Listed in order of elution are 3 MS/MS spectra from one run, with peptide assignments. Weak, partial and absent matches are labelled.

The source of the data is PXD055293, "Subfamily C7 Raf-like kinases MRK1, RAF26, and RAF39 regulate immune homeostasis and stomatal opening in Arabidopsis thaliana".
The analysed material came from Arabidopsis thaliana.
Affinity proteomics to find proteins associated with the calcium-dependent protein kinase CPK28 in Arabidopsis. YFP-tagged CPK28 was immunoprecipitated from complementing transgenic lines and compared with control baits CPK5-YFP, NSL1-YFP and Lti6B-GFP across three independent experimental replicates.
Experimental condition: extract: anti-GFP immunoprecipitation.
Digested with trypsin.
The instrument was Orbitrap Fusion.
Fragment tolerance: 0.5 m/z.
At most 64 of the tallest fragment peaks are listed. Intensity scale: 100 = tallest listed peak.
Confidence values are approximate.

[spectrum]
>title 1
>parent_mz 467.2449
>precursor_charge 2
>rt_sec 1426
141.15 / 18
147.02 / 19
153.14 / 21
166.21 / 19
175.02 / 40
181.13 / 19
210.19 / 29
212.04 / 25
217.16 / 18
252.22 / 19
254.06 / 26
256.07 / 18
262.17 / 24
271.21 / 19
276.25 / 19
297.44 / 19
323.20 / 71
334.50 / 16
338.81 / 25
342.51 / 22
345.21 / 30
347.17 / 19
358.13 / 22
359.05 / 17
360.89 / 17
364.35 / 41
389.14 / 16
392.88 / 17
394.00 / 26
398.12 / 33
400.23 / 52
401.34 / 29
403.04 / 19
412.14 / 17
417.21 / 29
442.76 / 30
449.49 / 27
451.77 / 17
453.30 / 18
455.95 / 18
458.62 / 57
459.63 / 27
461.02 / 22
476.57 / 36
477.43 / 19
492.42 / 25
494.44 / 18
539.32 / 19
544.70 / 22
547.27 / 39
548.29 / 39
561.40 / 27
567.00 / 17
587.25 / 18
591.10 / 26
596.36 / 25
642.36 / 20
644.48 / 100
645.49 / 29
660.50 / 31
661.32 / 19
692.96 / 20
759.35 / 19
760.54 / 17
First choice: MGTPALTSR, 55%
Labelled peaks: 175.02: y1 | 262.17: y2 or a3 | 458.62: parent-H2O(2+) | 476.57: y4 | 547.27: y5 | 644.48: y6 | 645.49: y6 M+1 | 759.35: b8

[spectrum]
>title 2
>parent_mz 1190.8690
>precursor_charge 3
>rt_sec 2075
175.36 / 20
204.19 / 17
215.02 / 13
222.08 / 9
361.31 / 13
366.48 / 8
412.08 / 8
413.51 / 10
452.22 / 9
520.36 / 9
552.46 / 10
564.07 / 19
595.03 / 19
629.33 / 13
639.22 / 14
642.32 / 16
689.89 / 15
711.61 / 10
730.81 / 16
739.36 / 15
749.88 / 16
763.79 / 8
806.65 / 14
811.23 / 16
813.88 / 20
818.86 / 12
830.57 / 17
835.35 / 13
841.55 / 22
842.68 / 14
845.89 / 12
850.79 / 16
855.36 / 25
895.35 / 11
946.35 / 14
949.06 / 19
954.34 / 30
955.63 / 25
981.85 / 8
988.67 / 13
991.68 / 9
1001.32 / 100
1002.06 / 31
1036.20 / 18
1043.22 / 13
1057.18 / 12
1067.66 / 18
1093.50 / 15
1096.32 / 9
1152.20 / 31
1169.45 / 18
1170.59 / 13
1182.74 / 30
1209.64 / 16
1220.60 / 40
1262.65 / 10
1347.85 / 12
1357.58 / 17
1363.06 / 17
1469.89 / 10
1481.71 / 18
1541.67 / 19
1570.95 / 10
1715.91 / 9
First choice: not identified

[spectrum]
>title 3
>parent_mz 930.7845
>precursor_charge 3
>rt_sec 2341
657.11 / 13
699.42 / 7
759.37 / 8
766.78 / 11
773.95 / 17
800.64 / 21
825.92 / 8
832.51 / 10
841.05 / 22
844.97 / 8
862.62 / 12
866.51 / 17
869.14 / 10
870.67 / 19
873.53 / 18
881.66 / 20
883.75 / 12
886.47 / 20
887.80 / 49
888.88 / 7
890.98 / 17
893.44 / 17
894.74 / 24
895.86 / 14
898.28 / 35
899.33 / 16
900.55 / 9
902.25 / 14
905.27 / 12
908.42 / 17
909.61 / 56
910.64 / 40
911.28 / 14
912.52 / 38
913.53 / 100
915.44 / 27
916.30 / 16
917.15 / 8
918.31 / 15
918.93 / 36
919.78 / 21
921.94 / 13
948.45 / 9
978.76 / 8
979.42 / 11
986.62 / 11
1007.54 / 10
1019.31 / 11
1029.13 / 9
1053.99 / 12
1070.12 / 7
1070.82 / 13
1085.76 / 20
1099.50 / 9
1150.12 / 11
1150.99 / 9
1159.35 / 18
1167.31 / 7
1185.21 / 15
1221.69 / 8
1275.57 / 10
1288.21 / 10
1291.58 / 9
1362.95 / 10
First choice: no peptide assigned